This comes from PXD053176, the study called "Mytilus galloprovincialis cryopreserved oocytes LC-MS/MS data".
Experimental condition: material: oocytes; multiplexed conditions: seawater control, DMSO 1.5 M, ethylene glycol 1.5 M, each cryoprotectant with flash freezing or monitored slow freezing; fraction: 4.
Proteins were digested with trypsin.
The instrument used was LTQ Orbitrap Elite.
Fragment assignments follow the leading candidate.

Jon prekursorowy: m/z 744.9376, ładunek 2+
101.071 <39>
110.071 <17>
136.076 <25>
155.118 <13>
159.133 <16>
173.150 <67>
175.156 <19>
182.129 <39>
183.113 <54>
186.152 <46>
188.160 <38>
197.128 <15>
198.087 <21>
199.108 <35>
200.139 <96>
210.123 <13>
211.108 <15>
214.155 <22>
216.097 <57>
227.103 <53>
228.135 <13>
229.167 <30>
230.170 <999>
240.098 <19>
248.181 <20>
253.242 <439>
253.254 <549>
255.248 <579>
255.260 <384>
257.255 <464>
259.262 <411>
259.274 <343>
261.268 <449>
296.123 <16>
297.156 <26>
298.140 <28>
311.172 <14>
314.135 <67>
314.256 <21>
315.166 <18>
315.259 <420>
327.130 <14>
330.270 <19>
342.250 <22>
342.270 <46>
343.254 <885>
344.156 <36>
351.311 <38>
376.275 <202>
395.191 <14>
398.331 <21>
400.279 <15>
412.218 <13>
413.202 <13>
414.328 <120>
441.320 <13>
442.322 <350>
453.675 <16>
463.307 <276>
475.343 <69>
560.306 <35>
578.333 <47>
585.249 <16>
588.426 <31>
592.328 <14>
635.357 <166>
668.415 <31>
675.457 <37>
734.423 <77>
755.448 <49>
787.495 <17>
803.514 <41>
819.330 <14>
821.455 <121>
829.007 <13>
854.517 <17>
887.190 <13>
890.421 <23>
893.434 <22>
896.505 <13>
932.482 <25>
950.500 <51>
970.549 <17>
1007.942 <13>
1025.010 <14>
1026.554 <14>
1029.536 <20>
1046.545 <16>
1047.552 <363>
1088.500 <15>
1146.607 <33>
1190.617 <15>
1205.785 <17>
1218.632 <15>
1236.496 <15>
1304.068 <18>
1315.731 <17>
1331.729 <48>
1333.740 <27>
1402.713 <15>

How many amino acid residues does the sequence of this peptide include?
Length: 10 residues.

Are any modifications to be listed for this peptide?
Yes, record a TMT 6/10/11-plex tag on the N-terminus and a TMT 6/10/11-plex tag on K10.

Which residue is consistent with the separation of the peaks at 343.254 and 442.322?
The match is valine (V): gap 99.068, residue mass 99.068.

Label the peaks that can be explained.
230.17: tag ion | 296.12: internal PES-H2O | 314.14: internal PES | 315.26: a1 | 343.25: b1 | 376.28: y1 | 413.20: internal VPES | 414.33: a2 | 442.32: b2 | 463.31: y2 | 578.33: y3 | 585.25: internal PESVGD | 635.36: y4 | 668.42: b4 | 734.42: y5 | 755.45: b5 | 821.46: y6 | 854.52: b6 | 932.48: y7-H2O | 950.50: y7 | 1029.54: y8-H2O | 1047.55: y8

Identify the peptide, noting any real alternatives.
{"(tmt)-LVPESVGDSK(tmt)": "99%"}

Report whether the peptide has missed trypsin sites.
No missed sites.

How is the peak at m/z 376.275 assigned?
Identity of m/z 376.275: y1 - the last residue (K), charge 1+.

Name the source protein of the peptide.
cysteine--tRNA ligase (MGAL_10B051928, A0A8B6F3Y2), residues 262 to 271; the same sequence is also encoded elsewhere (other genes: 1).